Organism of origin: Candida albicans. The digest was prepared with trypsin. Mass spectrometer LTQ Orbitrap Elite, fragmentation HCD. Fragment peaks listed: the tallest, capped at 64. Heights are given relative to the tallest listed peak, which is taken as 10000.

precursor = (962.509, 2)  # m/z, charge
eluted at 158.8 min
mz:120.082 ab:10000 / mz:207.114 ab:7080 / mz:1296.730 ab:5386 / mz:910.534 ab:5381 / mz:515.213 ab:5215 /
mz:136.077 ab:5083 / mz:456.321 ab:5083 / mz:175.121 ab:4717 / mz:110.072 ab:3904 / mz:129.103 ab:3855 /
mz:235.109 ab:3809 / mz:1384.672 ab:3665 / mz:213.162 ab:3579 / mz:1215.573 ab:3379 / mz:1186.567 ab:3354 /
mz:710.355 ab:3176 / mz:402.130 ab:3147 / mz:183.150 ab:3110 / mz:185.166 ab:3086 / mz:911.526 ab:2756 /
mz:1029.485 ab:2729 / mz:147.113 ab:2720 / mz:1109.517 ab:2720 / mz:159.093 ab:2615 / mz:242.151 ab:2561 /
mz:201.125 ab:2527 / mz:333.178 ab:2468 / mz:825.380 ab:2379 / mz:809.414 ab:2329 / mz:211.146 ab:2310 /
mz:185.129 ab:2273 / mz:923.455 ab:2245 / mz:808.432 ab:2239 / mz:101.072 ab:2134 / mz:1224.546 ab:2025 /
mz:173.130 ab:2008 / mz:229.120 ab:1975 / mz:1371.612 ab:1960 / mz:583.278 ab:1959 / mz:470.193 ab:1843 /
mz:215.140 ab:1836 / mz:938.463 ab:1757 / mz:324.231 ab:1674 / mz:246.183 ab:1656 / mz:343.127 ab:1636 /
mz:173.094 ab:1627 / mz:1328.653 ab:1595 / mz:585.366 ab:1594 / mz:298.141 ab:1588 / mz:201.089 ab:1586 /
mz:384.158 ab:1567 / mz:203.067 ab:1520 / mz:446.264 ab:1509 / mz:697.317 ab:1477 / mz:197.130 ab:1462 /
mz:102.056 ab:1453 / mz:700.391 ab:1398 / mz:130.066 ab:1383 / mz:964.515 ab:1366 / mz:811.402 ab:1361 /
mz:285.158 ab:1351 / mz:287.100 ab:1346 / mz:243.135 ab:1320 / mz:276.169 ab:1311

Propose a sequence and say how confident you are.
DDGNLIWSLPIDEPLVK [very high]

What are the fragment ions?
1296.730 = y_11 | 910.534 = y_8 | 515.213 = b_5 | 456.321 = y_4 | 129.103 = y_1-H2O | 402.130 = b_4 | 147.113 = y_1 | 159.093 = immonium W | 324.231 = int(LPI) | 246.183 = y_2 | 585.366 = y_5 | 203.067 = a_2 | 102.056 = immonium E | 700.391 = y_6 | 285.158 = int(GNL) | 287.100 = int(DGN)
Apparently also in the isolation window: SFSDTGIWGYYAEIADK, charge 2, m/z 961.95; its peaks: 235.109 = b_2 | 333.178 = y_3 | 446.264 = y_4 | 809.414 = y_7 | 1215.573 = y_10 | 1328.653 = y_11